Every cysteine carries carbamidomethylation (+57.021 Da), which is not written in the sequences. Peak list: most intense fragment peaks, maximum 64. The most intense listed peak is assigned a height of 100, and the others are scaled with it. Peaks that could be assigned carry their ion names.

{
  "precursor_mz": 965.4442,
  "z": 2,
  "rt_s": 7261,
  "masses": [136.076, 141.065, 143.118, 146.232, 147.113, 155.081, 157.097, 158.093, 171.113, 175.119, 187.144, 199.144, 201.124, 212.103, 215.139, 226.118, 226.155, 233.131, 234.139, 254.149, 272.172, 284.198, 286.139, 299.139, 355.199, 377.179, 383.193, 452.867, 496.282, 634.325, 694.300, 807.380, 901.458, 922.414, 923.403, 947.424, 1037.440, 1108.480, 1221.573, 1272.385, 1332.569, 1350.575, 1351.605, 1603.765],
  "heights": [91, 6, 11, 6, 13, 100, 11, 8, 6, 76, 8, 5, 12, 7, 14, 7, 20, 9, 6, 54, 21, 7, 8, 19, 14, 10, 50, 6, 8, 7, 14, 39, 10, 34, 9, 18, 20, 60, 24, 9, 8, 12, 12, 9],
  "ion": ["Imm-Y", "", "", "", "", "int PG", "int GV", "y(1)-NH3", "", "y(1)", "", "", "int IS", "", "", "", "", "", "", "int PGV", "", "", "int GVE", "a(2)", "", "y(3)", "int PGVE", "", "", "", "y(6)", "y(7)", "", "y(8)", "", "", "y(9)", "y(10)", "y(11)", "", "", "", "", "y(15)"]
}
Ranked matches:
1. YYPGVEIADDISTESDR, 99%
PTMs: none | Formula: C83H124N20O33 | Explained intensity: 71% | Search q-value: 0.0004 | Source protein: Uncharacterized protein (CHLRE_17g721250v5, A0A2K3CQB1) | Measured neutral mass: 1928.874 Da

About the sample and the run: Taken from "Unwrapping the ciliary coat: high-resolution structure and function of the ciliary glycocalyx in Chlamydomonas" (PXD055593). The sample material stems from Chlamydomonas reinhardtii. Sample conditions: strain: M32; genotype: wild type; material: isolated cilia. The proteins were cleaved with trypsin. MS instrument: Q Exactive HF | fragmentation: HCD.